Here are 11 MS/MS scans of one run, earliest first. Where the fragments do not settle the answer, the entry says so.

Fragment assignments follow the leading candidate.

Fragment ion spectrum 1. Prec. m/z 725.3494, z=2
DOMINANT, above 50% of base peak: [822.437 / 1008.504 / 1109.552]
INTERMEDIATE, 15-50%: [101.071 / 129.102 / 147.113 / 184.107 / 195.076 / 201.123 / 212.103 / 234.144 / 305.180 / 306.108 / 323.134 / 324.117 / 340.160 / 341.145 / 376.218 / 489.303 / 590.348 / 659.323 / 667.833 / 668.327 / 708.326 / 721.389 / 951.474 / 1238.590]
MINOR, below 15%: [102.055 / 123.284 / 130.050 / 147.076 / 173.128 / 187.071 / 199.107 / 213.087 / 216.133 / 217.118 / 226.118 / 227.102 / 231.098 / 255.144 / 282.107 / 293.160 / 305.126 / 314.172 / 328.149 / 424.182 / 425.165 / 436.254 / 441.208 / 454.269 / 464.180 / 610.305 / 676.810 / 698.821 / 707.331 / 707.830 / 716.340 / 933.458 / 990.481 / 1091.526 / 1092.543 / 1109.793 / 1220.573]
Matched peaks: y1 at 147.11; y2 at 234.14; y3 at 305.18; y4 at 376.22; y5 at 489.30; y6 at 590.35; y7 at 721.39; y8 at 822.44; y9 at 951.47; y10 at 1008.50; y11 at 1109.55; y12 at 1238.59; y13++ at 668.33; b2 at 212.10; b3 at 341.15; y1-H2O at 129.10; y2-H2O at 216.13; y2-NH3 at 217.12; y10-H2O at 990.48; y12-H2O at 1220.57; y13-H2O++ at 659.32; b2-NH3 at 195.08; b3-H2O at 323.13; b3-NH3 at 324.12; b4-H2O at 424.18; b4-NH3 at 425.17; a2 at 184.11; precursor-H2O++ at 716.34; internal-GE at 187.07; internal-PQ(deam)-CO at 199.11; internal-Q(deam)T-H2O at 213.09; internal-PQ(deam) at 227.10; internal-Q(deam)T at 231.10; internal-PQ(deam)T at 328.15; imm. E at 102.06
Match: NPQ(deam)TGETMTIAASK [0.99]
Backbone bonds with an ion: 13 of 13 | Species: Blautia producta

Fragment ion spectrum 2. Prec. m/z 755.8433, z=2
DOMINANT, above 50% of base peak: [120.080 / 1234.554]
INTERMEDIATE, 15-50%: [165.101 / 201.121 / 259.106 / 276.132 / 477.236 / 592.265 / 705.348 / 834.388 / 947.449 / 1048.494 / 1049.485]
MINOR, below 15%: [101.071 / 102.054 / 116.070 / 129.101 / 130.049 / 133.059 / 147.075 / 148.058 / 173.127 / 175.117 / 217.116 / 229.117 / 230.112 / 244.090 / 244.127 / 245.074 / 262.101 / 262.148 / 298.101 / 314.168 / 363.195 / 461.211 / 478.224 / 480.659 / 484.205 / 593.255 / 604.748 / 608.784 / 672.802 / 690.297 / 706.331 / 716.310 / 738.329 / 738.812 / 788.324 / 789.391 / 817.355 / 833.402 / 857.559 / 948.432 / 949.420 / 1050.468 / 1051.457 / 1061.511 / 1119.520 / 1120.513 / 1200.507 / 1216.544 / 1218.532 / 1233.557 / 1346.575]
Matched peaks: y1 at 175.12; y2 at 262.15; y3 at 363.20; y4 at 477.24; y5 at 592.27; y6 at 705.35; y7 at 834.39; y8 at 948.43; y9 at 1049.49; y10 at 1120.51; y11 at 1234.55; b2 at 276.13; b4 at 461.21; y7-NH3 at 817.36; y11-H2O at 1216.54; y11-H2O++ at 608.78; y12-H2O++ at 672.80; b2-NH3 at 259.11; b7-NH3 at 788.32; internal-LD-CO at 201.12; internal-LD at 229.12; internal-NQ(deam) at 244.09; imm. Q at 101.07; imm. F at 120.08
Match: FQNATNQ(deam)LDNTSR selected as M+1 [0.70]; FQN(deam)ATNQLDNTSR selected as M+1 [0.15]; none of these [0.15]
Species: Blautia producta

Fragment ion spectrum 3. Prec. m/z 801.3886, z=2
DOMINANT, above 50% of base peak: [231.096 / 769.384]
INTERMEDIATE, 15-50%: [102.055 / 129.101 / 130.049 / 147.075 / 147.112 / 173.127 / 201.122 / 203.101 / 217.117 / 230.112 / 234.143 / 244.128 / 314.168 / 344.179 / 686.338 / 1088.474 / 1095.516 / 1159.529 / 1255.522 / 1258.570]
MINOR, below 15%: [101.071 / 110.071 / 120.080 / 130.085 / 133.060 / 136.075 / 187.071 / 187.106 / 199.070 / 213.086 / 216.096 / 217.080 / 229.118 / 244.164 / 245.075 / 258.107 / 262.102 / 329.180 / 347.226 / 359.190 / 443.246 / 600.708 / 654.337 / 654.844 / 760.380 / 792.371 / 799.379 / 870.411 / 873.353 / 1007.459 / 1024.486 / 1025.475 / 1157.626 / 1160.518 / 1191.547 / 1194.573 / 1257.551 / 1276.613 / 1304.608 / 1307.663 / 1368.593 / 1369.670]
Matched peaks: y1 at 147.11; y2 at 234.14; y3 at 347.23; y7 at 799.38; y8 at 870.41; y10 at 1088.47; y11 at 1159.53; y13++ at 686.34; b2 at 231.10; b3 at 344.18; b4 at 443.25; y1-H2O at 129.10; y1-NH3 at 130.09; y2-NH3 at 217.12; y10-CH4SO at 1024.49; y11-CH4SO at 1095.52; y13-CH4SO at 1307.66; y13-CH4SO++ at 654.34; b2-H2O at 213.09; b12-CH4SO at 1191.55; a2 at 203.10; precursor-CH4SO++ at 769.38; precursor-H2O++ at 792.37; imm. E at 102.06; y13-CH4SO++ 13C at 654.84
Match: TELVAAM(ox)AEATELSK, carrying a sodium ion in place of a proton (+21.982 Da) at an undetermined site [0.90]
Species: Blautia producta

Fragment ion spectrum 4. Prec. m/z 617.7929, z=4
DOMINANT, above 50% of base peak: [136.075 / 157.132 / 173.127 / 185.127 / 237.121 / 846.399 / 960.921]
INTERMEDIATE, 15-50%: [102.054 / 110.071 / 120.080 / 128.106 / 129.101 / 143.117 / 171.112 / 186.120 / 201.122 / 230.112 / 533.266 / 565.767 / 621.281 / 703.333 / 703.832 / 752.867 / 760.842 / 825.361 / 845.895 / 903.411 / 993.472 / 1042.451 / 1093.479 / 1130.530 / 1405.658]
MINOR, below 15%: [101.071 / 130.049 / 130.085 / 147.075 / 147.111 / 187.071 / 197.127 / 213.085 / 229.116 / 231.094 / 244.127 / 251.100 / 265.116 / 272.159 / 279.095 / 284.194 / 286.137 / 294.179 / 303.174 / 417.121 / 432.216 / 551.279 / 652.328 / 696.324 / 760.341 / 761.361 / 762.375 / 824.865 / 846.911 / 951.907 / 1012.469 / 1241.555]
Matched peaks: y1 at 147.11; y2 at 294.18; y4 at 551.28; y5 at 652.33; y7 at 846.40; y8 at 993.47; y9 at 1130.53; y9++ at 565.77; y11 at 1405.66; y11++ at 703.33; y12++ at 752.87; y14++ at 845.90; y15++ at 903.41; y16++ at 960.92; y17++ at 1042.45; b2 at 185.13; b3 at 284.19; y1-H2O at 129.10; y1-NH3 at 130.09; y4-H2O at 533.27; y10-NH3 at 1241.56; y10-NH3++ at 621.28; y16-H2O++ at 951.91; b7-H2O at 760.34; a2 at 157.13; internal-AV-CO at 143.12; internal-AV at 171.11; internal-VT-CO at 173.13; internal-GE at 187.07; internal-VT at 201.12; internal-TE-H2O at 213.09; internal-EV at 229.12; internal-TE at 231.09; internal-TY-CO at 237.12; internal-YD-CO at 251.10; internal-TY at 265.12; internal-AVT at 272.16; internal-YD at 279.10; internal-GEV at 286.14; internal-DN(deam)GE at 417.12; imm. Q at 101.07; imm. E at 102.05; imm. H at 110.07; imm. F at 120.08; imm. Y at 136.08; y11++ 13C at 703.83
Match: IAVTYDN(deam)GEVFQHFGHTEQFK [0.99]
Backbone bonds with an ion: 15 of 20 | Species: Blautia producta

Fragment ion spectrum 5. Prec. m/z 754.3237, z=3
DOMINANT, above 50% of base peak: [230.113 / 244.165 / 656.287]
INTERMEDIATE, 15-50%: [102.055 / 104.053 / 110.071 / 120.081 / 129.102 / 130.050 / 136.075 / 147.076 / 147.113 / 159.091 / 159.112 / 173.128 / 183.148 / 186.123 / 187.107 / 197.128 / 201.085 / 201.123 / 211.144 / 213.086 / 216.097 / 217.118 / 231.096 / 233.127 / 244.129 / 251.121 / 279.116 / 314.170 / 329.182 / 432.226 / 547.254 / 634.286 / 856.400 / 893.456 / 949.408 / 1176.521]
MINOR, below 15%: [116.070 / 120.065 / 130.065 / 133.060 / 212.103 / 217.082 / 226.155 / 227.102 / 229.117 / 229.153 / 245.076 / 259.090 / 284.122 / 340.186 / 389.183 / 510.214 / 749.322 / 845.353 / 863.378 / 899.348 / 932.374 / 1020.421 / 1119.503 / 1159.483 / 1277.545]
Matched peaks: y1 at 147.11; y2 at 244.17; y4 at 432.23; y5 at 547.25; y6 at 634.29; y9 at 949.41; y11 at 1119.50; y12 at 1176.52; b2 at 279.12; y1-H2O at 129.10; y2-H2O at 226.16; y8-NH3 at 845.35; y9-NH3 at 932.37; a2 at 251.12; internal-TGG at 216.10; internal-TGGL at 329.18; imm. M at 104.05; imm. F at 120.08
Match: MFSDMGLN(deam)STGGLSNNSN(deam)GMPK [0.55]; MFSDMGLNSTGGLSNNSN(deam)GMPK selected as M+1 [0.25]; none of these [0.20]

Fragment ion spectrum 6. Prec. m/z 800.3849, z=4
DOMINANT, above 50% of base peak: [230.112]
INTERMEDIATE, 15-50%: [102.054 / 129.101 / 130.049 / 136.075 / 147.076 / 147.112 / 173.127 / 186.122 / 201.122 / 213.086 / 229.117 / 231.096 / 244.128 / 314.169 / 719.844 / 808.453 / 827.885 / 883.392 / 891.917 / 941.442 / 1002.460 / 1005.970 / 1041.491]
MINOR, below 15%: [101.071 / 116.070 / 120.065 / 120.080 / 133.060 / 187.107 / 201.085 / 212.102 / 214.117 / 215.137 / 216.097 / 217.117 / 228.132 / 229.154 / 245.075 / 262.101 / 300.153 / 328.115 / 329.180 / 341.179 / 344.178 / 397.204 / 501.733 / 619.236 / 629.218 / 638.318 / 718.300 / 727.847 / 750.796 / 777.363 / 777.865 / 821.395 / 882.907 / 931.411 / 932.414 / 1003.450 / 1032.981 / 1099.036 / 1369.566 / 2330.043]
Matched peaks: y1 at 147.11; y11++ at 638.32; y12++ at 719.84; y13++ at 777.36; y14++ at 827.89; y15++ at 891.92; y16++ at 941.44; y17++ at 1005.97; y18++ at 1041.49; b2 at 201.12; b6 at 619.24; b7 at 718.30; b9 at 931.41; b10 at 1002.46; y1-H2O at 129.10; y15-H2O++ at 882.91; y15-NH3++ at 883.39; y18-NH3++ at 1032.98; a2 at 173.13; internal-AEV at 300.15; internal-DVV at 314.17; internal-VQT at 329.18; imm. Q at 101.07; imm. E at 102.05; imm. Y at 136.08; y13++ 13C at 777.87; b9 13C at 932.41
Match: VTDGMDVVNAIAEVQTDYSDRPMEAQTIK selected as M+2 [0.99]
Backbone bonds with an ion: 14 of 28 | Species: Blautia producta

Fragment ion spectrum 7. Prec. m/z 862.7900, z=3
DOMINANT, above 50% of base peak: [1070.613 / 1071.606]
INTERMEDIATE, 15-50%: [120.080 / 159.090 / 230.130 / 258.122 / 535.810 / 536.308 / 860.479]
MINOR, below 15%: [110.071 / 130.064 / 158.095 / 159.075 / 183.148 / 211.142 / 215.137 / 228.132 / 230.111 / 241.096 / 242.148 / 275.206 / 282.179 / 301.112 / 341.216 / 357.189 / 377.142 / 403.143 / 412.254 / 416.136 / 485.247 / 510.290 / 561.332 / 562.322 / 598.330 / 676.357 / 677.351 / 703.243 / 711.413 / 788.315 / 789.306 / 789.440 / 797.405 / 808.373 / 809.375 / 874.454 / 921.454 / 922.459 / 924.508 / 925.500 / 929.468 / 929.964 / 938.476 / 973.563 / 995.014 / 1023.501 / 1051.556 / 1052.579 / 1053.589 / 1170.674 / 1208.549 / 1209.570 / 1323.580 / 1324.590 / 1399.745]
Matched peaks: y2 at 275.21; y5 at 561.33; y6 at 676.36; y7 at 789.44; y8 at 860.48; y9 at 973.56; y10 at 1070.61; y10++ at 535.81; y13 at 1399.75; y17++ at 938.48; y18++ at 995.01; y19++ at 1051.56; b2 at 258.12; b3 at 357.19; b4 at 485.25; b5 at 598.33; b6 at 711.41; y10-NH3 at 1053.59; y17-H2O++ at 929.47; y17-NH3++ at 929.96; a2 at 230.13; internal-PL-CO at 183.15; internal-PL at 211.14; internal-VQ at 228.13; internal-QL at 242.15; internal-PLA at 282.18; internal-VQL at 341.22; internal-NFD at 377.14; internal-AVQL at 412.25; internal-PLALD at 510.29; imm. F at 120.08; imm. W at 159.09; y10++ 13C at 536.31
Match: WAVQLIQSNFDN(deam)VPLALDTANKK [0.65]; WAVQLIQSN(deam)FDNVPLALDTANKK [0.20]; none of these [0.15]

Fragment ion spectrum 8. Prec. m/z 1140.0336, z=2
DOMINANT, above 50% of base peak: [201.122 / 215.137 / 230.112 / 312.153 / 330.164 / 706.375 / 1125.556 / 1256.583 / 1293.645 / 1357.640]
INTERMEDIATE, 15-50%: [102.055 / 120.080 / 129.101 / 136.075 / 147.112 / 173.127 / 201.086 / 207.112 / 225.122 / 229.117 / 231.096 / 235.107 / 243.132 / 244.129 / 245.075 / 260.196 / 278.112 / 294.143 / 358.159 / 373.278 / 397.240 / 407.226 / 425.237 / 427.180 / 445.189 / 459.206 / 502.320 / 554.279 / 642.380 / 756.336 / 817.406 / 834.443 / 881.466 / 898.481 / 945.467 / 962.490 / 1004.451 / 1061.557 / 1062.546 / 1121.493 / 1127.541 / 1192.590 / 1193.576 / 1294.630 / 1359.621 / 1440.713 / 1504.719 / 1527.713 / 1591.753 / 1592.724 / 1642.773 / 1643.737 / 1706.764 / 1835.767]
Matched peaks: y1 at 147.11; y2 at 260.20; y3 at 373.28; y4 at 502.32; y6 at 706.38; y8 at 962.49; y9 at 1125.56; y10 at 1256.58; y11 at 1357.64; y12 at 1504.72; y14 at 1706.76; b2 at 243.13; b3 at 330.16; y1-H2O at 129.10; y6-CH4SO at 642.38; y7-NH3 at 817.41; y8-NH3 at 945.47; y9-CH4SO at 1061.56; y10-CH4SO at 1192.59; y11-CH4SO at 1293.65; y12-CH4SO at 1440.71; y14-CH4SO at 1642.77; b2-H2O at 225.12; b3-H2O at 312.15; b4-H2O at 425.24; b5-H2O at 554.28; b7-H2O at 756.34; b9-H2O at 1004.45; a1 at 102.06; a2 at 215.14; internal-IS-CO at 173.13; internal-IS at 201.12; internal-SF-CO at 207.11; internal-SF at 235.11; internal-ED at 245.08; internal-LED at 358.16; internal-SLED at 445.19; imm. F at 120.08; imm. Y at 136.08
Match: EISLEDSFTMYQQGM(ox)ELLK selected as M+1 [0.99]
Backbone bonds with an ion: 13 of 18 | Species: Blautia producta

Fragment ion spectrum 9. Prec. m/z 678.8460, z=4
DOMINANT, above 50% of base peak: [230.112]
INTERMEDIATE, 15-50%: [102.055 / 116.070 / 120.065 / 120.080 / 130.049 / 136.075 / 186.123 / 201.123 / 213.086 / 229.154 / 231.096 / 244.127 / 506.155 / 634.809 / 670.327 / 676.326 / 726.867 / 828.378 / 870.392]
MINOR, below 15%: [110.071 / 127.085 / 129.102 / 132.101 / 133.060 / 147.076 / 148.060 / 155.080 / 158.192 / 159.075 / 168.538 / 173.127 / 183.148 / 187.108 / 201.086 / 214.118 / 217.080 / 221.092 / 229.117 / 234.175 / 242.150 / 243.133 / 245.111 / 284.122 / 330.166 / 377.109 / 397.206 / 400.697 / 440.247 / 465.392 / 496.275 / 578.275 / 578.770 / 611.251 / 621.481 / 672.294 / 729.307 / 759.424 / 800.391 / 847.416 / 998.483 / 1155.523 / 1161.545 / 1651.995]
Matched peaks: y6 at 676.33; y8 at 870.39; y11 at 1155.52; y11++ at 578.28; y12++ at 634.81; y13++ at 670.33; y14++ at 726.87; b2 at 229.12; b6 at 672.29; b7 at 729.31; b8 at 828.38; b10 at 998.48; b11 at 1161.55; a2 at 201.12; internal-AIG at 242.15; imm. H at 110.07; imm. Y at 136.08
Match: IDRN(deam)GDGVIGYVLAIGDIGHN(deam)DSIAR [0.85]; none of these [0.15]
Backbone bonds with an ion: 12 of 25 | Species: Blautia producta

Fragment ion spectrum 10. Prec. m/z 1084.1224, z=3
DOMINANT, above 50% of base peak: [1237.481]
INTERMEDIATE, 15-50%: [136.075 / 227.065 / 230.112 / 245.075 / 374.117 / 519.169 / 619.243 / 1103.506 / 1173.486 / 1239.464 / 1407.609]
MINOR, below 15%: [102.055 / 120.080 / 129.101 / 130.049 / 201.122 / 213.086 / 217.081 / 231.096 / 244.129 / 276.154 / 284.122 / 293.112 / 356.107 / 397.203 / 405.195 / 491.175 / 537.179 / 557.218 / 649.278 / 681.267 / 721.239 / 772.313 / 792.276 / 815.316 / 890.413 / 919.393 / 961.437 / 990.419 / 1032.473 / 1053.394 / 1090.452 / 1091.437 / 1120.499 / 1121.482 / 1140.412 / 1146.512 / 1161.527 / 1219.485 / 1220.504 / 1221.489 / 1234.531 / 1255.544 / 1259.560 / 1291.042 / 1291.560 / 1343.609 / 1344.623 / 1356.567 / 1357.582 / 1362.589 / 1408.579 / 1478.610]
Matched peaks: y2 at 276.15; y3 at 405.20; y5 at 681.27; y8 at 1053.39; y10 at 1237.48; y10++ at 619.24; y13 at 1478.61; y22++ at 1255.54; b2 at 245.08; b3 at 374.12; b4 at 537.18; y1-H2O at 130.05; y10-CH4SO at 1173.49; b2-H2O at 227.07; b3-H2O at 356.11; b4-H2O at 519.17; b6-H2O at 721.24; b7-H2O at 792.28; a1 at 102.06; a2 at 217.08; internal-EY at 293.11; internal-PSEQD at 557.22; imm. F at 120.08; imm. Y at 136.08
Match: EDEYMAAAESFHEFIAGLPSEQDM(ox)EEKE selected as M+2 [0.90]
Backbone bonds with an ion: 10 of 27 | Species: Blautia producta

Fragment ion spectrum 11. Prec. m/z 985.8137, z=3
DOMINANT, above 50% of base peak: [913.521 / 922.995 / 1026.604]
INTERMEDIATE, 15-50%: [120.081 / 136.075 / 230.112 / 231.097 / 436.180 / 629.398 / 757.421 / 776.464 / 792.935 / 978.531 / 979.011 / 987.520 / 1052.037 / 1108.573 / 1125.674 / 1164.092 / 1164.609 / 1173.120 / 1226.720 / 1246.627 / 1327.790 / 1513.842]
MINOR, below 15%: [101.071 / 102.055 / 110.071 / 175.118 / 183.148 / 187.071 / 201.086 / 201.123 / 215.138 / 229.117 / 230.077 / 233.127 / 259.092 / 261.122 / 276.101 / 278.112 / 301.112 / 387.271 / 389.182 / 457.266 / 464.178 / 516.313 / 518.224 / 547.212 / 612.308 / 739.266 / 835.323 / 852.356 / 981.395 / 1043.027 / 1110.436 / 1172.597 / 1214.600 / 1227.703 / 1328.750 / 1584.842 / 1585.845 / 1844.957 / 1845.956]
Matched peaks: y1 at 175.12; y3 at 387.27; y4 at 516.31; y5 at 629.40; y6 at 776.46; y7 at 913.52; y7++ at 457.27; y8 at 1026.60; y9 at 1125.67; y10 at 1226.72; y13 at 1513.84; y13++ at 757.42; y14++ at 792.94; y16++ at 923.00; y17++ at 987.52; y18++ at 1052.04; y19++ at 1108.57; y20++ at 1172.60; b2 at 187.07; b3 at 301.11; b4 at 464.18; b6 at 739.27; b7 at 852.36; b8 at 981.40; b9 at 1110.44; y17-NH3++ at 979.01; y18-H2O++ at 1043.03; y20-NH3++ at 1164.09; b5-CH4SO at 547.21; b7-NH3 at 835.32; a4 at 436.18; internal-TV at 201.12; internal-EV at 229.12; internal-N(deam)N at 230.08; internal-ET at 231.10; internal-PY-CO at 233.13; internal-EE at 259.09; internal-PY at 261.12; internal-M(ox)Q at 276.10; internal-NY at 278.11; internal-M(ox)QL at 389.18; internal-M(ox)QLE at 518.22; imm. Q at 101.07; imm. E at 102.06; imm. H at 110.07; imm. F at 120.08; imm. Y at 136.08
Match: AN(deam)NYM(ox)QLEEPYAGETTVLHFLEVLR selected as M+1 [0.90]
Backbone bonds with an ion: 19 of 24 | Species: Blautia producta

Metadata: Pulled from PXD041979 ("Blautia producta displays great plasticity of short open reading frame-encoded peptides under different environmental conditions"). Origin (species): Blautia producta ATCC 27340 = DSM 2950. These conditions combined YCFA or BHI medium, different pH values and supplements (yeast extract, short-chain fatty acids or LPS). Full proteomes and low-molecular-weight fractions (after acidic or basic depletion of large proteins) were analysed by bottom-up proteomics, and two conditions were also analysed by top-down proteomics. Sample conditions: strain: DSM 2950; genome: CP039126; material: cells; time: exponential phase; medium: YCFA; extract: low-molecular-weight fraction, basic depletion (ACN/TEAB). Protein digestion was performed with trypsin. Fragment ions were generated by HCD.